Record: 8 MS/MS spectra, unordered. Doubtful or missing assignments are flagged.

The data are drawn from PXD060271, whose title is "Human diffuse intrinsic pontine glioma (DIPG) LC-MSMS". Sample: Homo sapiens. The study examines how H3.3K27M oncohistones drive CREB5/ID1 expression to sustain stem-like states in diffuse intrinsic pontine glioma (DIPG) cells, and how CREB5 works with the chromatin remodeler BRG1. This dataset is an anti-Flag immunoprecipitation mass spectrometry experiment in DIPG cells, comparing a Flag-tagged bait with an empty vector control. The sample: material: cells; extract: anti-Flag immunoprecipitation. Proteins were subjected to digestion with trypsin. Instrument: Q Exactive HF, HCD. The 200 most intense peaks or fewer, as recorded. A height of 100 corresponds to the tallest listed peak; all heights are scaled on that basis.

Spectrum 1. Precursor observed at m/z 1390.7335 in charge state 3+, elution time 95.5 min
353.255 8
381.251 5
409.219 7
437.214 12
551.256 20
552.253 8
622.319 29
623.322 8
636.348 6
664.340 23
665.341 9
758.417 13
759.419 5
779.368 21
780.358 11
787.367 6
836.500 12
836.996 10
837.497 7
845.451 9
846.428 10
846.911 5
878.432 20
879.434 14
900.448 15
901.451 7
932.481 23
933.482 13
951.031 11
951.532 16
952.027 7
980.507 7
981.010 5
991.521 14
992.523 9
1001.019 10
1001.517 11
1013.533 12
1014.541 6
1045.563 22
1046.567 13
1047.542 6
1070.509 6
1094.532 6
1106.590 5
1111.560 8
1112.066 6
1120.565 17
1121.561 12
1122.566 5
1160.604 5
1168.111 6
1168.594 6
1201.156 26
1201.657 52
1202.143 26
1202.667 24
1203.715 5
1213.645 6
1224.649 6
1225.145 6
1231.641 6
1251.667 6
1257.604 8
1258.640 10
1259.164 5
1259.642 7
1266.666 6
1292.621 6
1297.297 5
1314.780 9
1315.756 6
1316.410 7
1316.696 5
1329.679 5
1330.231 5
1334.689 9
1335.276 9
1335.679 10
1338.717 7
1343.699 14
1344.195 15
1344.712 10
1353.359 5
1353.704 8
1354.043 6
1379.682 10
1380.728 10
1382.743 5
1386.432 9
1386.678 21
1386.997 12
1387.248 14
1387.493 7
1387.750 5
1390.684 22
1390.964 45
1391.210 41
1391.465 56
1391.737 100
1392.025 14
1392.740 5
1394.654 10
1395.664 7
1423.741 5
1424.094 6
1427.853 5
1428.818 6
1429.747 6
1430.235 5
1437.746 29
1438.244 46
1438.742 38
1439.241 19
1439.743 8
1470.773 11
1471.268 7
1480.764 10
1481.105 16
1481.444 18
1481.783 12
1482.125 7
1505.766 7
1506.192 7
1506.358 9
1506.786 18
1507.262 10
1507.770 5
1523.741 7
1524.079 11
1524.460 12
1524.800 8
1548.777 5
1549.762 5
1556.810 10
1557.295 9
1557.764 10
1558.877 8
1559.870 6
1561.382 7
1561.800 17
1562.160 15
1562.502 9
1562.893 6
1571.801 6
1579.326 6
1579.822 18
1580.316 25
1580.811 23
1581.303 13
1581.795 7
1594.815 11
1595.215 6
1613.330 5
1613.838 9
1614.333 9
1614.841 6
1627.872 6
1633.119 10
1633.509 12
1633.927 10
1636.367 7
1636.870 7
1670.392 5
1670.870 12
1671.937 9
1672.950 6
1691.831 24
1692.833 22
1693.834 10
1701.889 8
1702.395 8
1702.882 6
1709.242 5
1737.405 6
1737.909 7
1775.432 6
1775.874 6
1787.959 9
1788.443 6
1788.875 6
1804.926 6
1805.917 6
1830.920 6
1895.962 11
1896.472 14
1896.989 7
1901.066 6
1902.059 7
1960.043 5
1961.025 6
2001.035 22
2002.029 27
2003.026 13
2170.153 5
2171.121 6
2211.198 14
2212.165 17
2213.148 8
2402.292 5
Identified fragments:
ion	m/z
a4+	353.255
b4+	381.251
y5+	622.319
y5+ isotope	623.322
y15++	846.428
b9+	900.448
b9+ isotope	901.451
b19++	980.507
b19++ isotope	981.010
y18++	1001.019
y18++ isotope	1001.517
b10+	1013.533
b10+ isotope	1014.541
y10+	1094.532
b11+	1160.604
b12-H2O+	1213.645
b12+	1231.641
y11+	1257.604
b26-H2O++	1330.231
y24++	1334.689
y12+	1394.654
y12+ isotope	1395.664
y28++	1505.766
y29++	1579.326
y29++ isotope	1579.822
y29++ 2nd isotope	1580.316
y29++ 3rd isotope	1580.811
y15+	1691.831
y15+ isotope	1692.833
y15+ 2nd isotope	1693.834
y16+	1804.926
y16+ isotope	1805.917
b19+	1960.043
y18+	2001.035
y18+ isotope	2002.029
y18+ 2nd isotope	2003.026
b21+	2170.153
y20+	2211.198
Ranked matches:
- LPGISETAMIFAGVDVTKEPIPVLPTVHYNMGGIPTNYK 90%
Cleavages seen: 14 of 38
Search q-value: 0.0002
Order taken from the database: L1-I4, S5-M9, G13-D15, V16-E19, P20-I21, P22-V23, P25-V27, N30-I34, P35-K39

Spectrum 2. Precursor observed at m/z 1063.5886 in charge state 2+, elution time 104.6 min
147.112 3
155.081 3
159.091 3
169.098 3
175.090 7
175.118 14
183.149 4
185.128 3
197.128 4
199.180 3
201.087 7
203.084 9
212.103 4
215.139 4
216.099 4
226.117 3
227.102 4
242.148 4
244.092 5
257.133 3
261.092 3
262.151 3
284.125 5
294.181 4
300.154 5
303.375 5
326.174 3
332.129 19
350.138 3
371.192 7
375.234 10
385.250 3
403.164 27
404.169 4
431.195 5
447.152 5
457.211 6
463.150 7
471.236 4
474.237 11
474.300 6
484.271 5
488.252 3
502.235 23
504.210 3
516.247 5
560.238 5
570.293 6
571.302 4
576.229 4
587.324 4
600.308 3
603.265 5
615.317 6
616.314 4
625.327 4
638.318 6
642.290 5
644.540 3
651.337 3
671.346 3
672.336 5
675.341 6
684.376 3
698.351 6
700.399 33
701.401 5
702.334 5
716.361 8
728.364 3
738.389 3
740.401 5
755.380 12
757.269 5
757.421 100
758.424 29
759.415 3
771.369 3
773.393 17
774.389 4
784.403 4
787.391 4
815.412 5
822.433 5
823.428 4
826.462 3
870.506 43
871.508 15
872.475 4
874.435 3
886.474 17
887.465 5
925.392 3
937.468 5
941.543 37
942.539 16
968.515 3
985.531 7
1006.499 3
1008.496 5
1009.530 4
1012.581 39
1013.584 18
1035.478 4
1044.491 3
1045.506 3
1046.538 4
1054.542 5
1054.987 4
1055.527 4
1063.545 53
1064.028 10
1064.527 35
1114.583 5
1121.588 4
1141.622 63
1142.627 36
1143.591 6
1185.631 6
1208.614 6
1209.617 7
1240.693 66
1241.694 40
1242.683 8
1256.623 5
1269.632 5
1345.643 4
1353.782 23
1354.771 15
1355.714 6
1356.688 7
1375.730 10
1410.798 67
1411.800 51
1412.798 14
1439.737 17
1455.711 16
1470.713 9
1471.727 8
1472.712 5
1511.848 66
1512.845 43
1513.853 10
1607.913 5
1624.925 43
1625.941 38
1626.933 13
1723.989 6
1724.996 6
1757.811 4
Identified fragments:
ion	m/z
int. GP	155.081
a2+	175.090
y1+	175.118
int. AL	185.128
int. LT-H2O	197.128
int. EA	201.087
b2+	203.084
int. LT	215.139
int. PE	227.102
int. ALG	242.148
int. ME	261.092
y2+	262.151
int. GPE	284.125
int. EAV	300.154
int. PEV	326.174
b3+	332.129
int. VEAA	371.192
y3+	375.234
b4+	403.164
b4+ isotope	404.169
int. MEAV	431.195
a5+	474.237
y4+	474.300
b5+	502.235
a6+	587.324
b6+	615.317
b7-H2O+	698.351
y6+	700.399
y6+ isotope	701.401
b7+	716.361
y7-NH3+	740.401
b8-H2O+	755.380
y7+	757.421
y7+ isotope	758.424
b8+	773.393
b8+ isotope	774.389
y8+	870.506
y8+ isotope	871.508
b9+	886.474
y9+	941.543
y9+ isotope	942.539
b10+	985.531
y10+	1012.581
y10+ isotope	1013.584
b11+	1114.583
y11+	1141.622
y11+ isotope	1142.627
b12+	1185.631
y12+	1240.693
y12+ isotope	1241.694
y13+	1353.782
y14+	1410.798
y14+ isotope	1411.800
y14+ 2nd isotope	1412.798
y15+	1511.848
y15+ isotope	1512.845
y15+ 2nd isotope	1513.853
y16-NH3+	1607.913
y16+	1624.925
y16+ isotope	1625.941
y16+ 2nd isotope	1626.933
y17+	1723.989
y17+ isotope	1724.996
Ranked matches:
- AMEAVLTGLVEAALGPEVLSR 99%
Cleavages seen: 18 of 20
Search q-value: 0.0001
Order taken from the database: A1-M2, P16-E17

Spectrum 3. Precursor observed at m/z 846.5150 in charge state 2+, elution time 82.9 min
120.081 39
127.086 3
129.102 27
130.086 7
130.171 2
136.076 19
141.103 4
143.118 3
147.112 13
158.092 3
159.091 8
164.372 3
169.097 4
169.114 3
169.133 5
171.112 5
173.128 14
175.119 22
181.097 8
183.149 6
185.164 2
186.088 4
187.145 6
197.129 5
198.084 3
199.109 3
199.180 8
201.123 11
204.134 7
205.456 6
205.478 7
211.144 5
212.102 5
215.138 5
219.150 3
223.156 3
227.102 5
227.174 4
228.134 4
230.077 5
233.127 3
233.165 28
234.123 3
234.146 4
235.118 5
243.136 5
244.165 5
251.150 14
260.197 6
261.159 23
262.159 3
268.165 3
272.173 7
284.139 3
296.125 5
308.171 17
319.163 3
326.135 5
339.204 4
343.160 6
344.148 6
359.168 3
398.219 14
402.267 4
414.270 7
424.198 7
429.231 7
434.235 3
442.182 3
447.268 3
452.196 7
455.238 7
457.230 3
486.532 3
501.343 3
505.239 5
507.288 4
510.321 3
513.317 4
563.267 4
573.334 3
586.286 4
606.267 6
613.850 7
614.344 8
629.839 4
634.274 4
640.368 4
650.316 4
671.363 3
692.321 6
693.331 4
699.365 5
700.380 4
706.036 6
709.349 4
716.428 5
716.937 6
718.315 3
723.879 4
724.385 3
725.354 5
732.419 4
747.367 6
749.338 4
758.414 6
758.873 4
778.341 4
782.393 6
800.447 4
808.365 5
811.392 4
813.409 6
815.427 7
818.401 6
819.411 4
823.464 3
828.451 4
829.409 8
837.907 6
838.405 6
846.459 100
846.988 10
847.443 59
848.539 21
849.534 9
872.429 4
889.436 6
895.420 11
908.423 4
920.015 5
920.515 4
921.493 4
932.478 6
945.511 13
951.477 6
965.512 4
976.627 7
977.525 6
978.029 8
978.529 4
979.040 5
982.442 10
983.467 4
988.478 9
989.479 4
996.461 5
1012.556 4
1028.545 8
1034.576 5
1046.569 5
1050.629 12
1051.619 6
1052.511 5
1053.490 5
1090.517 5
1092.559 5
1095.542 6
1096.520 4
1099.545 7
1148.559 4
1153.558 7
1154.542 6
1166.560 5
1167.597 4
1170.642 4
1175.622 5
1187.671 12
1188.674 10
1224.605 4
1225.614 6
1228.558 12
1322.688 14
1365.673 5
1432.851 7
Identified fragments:
ion	m/z
imm(F)	120.081
y1-H2O+	129.102
y1-NH3+	130.086
y1+	147.112
a2+	233.165
y2+	260.197
b2+	261.159
b2+ isotope	262.159
y4+	402.267
y5+	501.343
b5-NH3+	586.286
b6-NH3+	699.365
y13++	716.428
y8+	848.539
y9+	976.627
b13+	1432.851
Ranked matches:
- FILDNLKPHLVAALK 90%
Cleavages seen: 7 of 14
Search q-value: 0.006
Order taken from the database: F1-I2, L3-L6, P8-L10

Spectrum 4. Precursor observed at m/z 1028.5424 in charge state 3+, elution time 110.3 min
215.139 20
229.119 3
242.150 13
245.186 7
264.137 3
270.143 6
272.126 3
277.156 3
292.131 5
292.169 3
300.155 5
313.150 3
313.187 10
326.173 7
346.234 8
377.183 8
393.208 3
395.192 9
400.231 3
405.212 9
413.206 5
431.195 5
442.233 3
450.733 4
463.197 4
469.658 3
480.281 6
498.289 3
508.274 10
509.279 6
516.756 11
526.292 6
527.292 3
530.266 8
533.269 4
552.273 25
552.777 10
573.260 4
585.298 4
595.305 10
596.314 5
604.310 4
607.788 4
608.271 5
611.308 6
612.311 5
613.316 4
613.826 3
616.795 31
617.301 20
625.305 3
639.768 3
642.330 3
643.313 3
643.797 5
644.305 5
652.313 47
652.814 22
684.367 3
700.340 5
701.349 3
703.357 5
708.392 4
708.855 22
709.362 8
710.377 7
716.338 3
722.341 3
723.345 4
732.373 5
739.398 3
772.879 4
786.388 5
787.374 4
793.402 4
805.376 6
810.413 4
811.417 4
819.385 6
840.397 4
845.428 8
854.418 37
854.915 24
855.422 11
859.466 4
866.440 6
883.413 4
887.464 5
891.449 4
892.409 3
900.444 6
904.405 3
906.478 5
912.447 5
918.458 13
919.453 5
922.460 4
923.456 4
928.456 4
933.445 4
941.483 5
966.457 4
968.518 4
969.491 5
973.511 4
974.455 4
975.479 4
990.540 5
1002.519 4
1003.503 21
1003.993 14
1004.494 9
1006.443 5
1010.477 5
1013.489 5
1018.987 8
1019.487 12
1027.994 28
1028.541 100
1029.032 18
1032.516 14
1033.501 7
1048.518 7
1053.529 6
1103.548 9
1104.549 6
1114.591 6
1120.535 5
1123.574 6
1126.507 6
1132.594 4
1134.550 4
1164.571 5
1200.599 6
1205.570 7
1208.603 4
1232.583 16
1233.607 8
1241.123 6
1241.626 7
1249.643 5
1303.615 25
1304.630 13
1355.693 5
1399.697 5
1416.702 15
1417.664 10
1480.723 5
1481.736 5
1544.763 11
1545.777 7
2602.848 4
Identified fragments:
ion	m/z
y2+	245.186
y3+	346.234
b4+	431.195
b5+	530.266
b7-H2O+	700.340
b7-H2O+ isotope	701.349
b8-H2O+	787.374
b8+	805.376
b9-H2O+	900.444
b9+	918.458
b9+ isotope	919.453
p+++	1028.541
b10+	1032.516
b11+	1103.548
b11+ isotope	1104.549
b12+	1232.583
b13+	1303.615
b14+	1416.702
b15+	1544.763
b15+ isotope	1545.777
Ranked matches:
- VPSM[Oxidation]VSTSLNAEALQYLQGYLQAASVTLL 80%
- PVSM[Oxidation]VSTSLNAEALQYLQGYLQAASVTLL 10%
Two adjacent residues could be the other way round.

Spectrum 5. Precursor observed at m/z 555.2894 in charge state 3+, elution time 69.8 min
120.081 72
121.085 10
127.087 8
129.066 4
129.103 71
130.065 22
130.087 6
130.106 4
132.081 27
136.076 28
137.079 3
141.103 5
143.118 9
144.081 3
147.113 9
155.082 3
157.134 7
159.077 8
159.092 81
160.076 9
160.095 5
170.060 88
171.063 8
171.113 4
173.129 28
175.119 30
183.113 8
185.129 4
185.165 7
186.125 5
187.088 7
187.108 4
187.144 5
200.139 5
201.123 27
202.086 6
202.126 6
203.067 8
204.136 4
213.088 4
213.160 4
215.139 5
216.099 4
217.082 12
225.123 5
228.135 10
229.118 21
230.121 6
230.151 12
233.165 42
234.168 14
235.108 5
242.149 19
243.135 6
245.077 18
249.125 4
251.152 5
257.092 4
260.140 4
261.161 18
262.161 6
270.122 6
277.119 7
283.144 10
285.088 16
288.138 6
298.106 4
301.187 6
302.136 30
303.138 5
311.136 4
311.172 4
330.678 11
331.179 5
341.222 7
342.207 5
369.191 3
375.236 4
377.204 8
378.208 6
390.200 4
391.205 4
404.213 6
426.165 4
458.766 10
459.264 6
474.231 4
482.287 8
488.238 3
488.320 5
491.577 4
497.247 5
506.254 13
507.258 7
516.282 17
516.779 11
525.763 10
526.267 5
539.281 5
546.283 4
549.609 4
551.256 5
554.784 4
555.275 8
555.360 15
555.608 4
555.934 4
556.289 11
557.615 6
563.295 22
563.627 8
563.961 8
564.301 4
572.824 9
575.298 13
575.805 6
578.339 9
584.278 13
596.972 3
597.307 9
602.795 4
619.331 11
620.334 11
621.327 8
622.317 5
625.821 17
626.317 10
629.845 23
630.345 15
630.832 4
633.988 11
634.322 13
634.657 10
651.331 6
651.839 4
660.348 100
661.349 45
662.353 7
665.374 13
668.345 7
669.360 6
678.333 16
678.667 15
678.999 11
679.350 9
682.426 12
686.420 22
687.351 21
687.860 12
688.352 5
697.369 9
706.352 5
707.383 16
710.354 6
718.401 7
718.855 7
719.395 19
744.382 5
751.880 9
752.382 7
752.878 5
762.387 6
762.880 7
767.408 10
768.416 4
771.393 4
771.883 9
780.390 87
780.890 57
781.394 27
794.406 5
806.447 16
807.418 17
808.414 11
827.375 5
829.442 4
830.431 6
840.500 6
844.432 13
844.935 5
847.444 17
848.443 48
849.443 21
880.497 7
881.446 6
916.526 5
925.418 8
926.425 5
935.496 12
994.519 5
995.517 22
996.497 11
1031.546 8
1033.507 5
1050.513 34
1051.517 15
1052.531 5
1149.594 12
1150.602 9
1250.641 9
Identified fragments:
ion	m/z
imm(F)	120.081
imm(F) isotope	121.085
b2+	129.066
imm(W)	159.092
imm(W) isotope	160.095
y1+	175.119
a3+	200.139
b3+	228.135
b5-H2O+	497.247
y8++	525.763
y8++ isotope	526.267
p-NH3+++	549.609
y9++	575.298
y9++ isotope	575.805
y4+	578.339
y10++	625.821
y10++ isotope	626.317
y5+	707.383
y11-NH3++	710.354
y11++	718.855
y6+	806.447
y7+	935.496
y8-NH3+	1033.507
y8+	1050.513
y8+ isotope	1051.517
y9+	1149.594
y9+ isotope	1150.602
y10+	1250.641
Ranked matches:
- GAVWTVDEVEFQKR 99%
Cleavages seen: 10 of 13
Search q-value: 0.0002
Order taken from the database: G1-A2, F11-K13

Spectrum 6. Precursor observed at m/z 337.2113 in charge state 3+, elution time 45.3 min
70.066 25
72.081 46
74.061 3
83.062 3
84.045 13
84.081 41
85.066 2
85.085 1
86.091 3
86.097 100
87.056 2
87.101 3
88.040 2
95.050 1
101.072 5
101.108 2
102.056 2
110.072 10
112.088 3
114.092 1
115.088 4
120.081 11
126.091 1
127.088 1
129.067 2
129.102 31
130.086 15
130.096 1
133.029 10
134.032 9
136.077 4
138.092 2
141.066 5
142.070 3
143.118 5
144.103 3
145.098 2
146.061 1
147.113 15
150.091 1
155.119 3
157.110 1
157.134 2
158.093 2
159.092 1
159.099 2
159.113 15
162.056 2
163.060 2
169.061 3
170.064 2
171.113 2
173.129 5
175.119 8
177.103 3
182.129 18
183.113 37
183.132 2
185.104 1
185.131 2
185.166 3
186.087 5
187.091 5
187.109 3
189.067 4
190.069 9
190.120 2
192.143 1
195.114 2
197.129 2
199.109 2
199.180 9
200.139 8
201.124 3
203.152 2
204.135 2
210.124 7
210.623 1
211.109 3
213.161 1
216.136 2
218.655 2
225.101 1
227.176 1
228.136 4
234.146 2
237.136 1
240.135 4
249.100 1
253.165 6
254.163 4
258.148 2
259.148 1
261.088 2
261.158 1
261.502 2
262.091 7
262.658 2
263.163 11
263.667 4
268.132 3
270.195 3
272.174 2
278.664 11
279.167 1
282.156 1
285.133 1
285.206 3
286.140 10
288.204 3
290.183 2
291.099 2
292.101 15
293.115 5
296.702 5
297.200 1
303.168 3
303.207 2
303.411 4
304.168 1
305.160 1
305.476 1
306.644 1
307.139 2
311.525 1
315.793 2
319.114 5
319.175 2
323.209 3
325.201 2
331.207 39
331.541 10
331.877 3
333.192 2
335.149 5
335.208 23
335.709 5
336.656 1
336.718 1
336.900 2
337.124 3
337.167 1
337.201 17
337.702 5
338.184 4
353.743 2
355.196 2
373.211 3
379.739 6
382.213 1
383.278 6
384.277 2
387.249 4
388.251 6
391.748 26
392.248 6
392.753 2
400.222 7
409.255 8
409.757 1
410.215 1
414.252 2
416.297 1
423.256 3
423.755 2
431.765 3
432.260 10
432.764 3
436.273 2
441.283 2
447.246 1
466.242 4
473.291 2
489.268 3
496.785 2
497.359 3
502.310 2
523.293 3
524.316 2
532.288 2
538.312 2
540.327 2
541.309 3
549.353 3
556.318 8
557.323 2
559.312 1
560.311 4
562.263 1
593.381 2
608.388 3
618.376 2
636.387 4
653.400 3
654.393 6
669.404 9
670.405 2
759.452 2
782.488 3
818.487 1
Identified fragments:
ion	m/z
imm(P)	70.066
imm(V)	72.081
imm(L/I)	86.097
imm(N)	87.056
imm(L/I) isotope	87.101
a2+	101.072
imm(R-NH3)	112.088
b2+	129.067
y1-H2O+	157.110
y1-NH3+	158.093
y1+	175.119
a3+	200.139
b3-H2O+	210.124
b3+	228.136
y2-H2O+	254.163
y7+++	261.502
y2+	272.174
y5++	278.664
y5++ isotope	279.167
b4-H2O+	323.209
p-H2O+++	331.207
p-H2O+++ isotope	331.541
p-H2O+++ 2nd isotope	331.877
y6++	335.208
y6++ isotope	335.709
y7++	391.748
y7++ isotope	392.248
y7++ 2nd isotope	392.753
y8++	441.283
y5+	556.318
y5+ isotope	557.323
y6+	669.404
y6+ isotope	670.405
y7+	782.488
b9-NH3+	818.487
Ranked matches:
- GAVLINGLPR 70%

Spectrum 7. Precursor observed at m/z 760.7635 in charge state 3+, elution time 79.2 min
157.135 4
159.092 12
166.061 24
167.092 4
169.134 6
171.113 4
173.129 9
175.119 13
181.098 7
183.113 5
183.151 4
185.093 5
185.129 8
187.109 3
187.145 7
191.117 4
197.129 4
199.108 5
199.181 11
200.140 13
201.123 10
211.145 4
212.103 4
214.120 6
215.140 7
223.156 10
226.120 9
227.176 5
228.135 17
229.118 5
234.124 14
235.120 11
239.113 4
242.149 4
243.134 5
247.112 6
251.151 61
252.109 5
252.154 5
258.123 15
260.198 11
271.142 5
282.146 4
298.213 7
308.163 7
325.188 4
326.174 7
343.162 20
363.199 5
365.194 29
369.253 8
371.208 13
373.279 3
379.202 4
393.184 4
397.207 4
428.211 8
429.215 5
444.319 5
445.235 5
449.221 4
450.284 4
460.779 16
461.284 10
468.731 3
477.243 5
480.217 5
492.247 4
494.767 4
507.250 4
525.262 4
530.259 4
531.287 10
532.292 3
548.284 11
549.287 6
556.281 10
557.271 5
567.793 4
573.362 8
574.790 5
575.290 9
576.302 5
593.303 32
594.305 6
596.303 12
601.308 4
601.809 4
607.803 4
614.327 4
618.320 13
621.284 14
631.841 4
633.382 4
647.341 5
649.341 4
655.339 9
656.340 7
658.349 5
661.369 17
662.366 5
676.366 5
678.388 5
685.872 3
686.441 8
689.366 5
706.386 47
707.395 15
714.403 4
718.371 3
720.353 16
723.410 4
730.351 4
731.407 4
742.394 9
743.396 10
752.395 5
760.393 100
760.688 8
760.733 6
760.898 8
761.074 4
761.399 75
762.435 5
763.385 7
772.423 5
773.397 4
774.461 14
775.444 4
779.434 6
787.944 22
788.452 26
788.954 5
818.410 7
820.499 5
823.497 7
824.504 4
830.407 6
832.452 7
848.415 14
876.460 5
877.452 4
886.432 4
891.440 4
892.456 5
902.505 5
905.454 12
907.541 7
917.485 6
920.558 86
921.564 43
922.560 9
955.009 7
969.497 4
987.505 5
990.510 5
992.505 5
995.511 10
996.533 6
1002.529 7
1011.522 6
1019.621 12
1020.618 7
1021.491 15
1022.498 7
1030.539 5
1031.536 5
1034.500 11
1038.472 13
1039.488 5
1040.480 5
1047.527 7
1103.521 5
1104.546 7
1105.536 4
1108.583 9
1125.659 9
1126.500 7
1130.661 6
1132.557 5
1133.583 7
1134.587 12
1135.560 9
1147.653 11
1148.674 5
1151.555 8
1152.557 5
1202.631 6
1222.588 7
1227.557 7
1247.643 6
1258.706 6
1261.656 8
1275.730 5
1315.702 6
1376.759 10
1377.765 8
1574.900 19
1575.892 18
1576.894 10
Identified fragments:
ion	m/z
y3++	187.145
a2+	223.156
b2+	251.151
b2+ isotope	252.154
y2+	260.198
int. ALL	298.213
int. QVP	325.188
int. NID	343.162
b3+	365.194
y3+	373.279
int. PTTQ	428.211
int. PTTQ isotope	429.215
y4+	444.319
y8++	460.779
y8++ isotope	461.284
int. PHIE	477.243
int. HNID	480.217
b9-NH3++	494.767
int. PHIEA	548.284
int. PHIEA isotope	549.287
y5+	573.362
b5-H2O+	575.290
b5+	593.303
b5+ isotope	594.305
int. PTTQQV	655.339
int. PTTQQV isotope	656.340
int. PHIEAL	661.369
a6+	678.388
y6+	686.441
b6-NH3+	689.366
b6+	706.386
b6+ isotope	707.395
y14-NH3++	779.434
y14++	787.944
y14++ isotope	788.452
y14++ 2nd isotope	788.954
y7+	823.497
y7+ isotope	824.504
y8+	920.558
y8+ isotope	921.564
y8+ 2nd isotope	922.560
b9-H2O+	987.505
b18-NH3++	1002.529
y9+	1019.621
y9+ isotope	1020.618
y10-NH3+	1130.661
b10+	1133.583
y11-NH3+	1258.706
b11+	1261.656
y11+	1275.730
y14+	1574.900
y14+ isotope	1575.892
y14+ 2nd isotope	1576.894
Ranked matches:
- IHNIDIPTTQQVPHIEALLK 99%
Cleavages seen: 14 of 19
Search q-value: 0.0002
Order taken from the database: I1-H2, I4-D5, P7-T9, L19-K20

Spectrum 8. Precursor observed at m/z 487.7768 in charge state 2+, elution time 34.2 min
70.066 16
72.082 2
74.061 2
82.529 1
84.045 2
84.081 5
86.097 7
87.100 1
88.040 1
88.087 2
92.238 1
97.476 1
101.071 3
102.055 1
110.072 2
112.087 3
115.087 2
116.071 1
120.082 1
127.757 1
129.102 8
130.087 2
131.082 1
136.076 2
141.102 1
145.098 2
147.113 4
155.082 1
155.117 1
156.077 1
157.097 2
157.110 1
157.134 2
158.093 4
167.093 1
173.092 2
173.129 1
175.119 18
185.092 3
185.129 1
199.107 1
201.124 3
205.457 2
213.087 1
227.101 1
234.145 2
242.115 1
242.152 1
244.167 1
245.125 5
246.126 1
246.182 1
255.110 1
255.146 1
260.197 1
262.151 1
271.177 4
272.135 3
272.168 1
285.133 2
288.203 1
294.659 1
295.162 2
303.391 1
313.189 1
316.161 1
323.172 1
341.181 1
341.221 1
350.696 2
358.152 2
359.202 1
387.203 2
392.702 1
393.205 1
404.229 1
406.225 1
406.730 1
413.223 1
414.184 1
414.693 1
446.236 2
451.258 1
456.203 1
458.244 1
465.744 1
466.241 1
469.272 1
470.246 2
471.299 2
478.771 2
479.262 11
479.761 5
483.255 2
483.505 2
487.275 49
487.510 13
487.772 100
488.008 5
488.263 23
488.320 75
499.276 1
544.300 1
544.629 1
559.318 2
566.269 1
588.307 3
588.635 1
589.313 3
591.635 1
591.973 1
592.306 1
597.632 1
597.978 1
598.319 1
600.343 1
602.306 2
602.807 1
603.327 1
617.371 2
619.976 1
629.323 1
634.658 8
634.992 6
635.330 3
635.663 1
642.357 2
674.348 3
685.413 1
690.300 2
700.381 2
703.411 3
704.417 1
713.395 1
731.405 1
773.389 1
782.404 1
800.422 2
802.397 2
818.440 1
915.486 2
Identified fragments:
ion	m/z
imm(V)	72.082
imm(L/I)	86.097
imm(L/I) isotope	87.100
imm(D)	88.040
imm(R-NH3)	112.087
y1-H2O+	157.110
y1-NH3+	158.093
y1+	175.119
y2-NH3+	245.125
b2-NH3+	255.110
y2+	262.151
b2+	272.135
y3-NH3+	316.161
y4-NH3+	387.203
y4+	404.229
p-H2O++	478.771
p-NH3++	479.262
p-NH3++ isotope	479.761
p++	487.772
b6+	642.357
y7+	703.411
y7+ isotope	704.417
b7+	713.395
b8+	800.422
y8+	818.440
Ranked matches:
- RDSVLAASR 98%
Cleavages seen: 6 of 8
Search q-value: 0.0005
Order taken from the database: S3-L5